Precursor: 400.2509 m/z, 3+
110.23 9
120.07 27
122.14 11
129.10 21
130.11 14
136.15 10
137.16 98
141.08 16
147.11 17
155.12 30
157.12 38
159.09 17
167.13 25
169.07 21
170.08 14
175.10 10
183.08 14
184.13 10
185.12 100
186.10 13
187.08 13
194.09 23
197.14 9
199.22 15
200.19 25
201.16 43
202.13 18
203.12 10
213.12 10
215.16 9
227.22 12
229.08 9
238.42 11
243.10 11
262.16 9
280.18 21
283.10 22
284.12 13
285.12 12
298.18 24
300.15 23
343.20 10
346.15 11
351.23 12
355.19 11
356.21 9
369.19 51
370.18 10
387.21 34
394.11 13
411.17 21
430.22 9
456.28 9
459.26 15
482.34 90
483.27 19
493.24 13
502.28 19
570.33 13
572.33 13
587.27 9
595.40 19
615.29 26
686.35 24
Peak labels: 167.13 (y1-H2O); 185.12 (y1); 194.09 (b2); 280.18 (y2-H2O); 298.18 (y2); 351.23 (y3-H2O); 369.19 (y3); 370.18 (y3 13C); 482.34 (y4); 483.27 (y4 13C); 595.40 (y5)
Sequence: GK(+8.01)PANQLLALR(+10.01)
Probability: 99%
PTMs: a heavy SILAC label on K2 and a heavy SILAC label on R11
Theoretical neutral mass: 1197.7313 Da
Error: -0.3 ppm
Explained intensity: 30%
Neutral mass: 1197.731 Da
Stretches of unproven order: G1-K2, P3-Q6

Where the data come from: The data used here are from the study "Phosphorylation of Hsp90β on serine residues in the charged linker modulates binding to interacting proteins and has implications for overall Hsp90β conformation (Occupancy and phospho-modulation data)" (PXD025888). The sample originates from Homo sapiens. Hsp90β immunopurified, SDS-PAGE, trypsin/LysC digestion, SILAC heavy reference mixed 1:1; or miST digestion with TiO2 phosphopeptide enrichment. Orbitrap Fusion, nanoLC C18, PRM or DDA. For these measurements the instrument was Orbitrap Fusion. Fragment masses are of low resolution, good to about 0.5 m/z.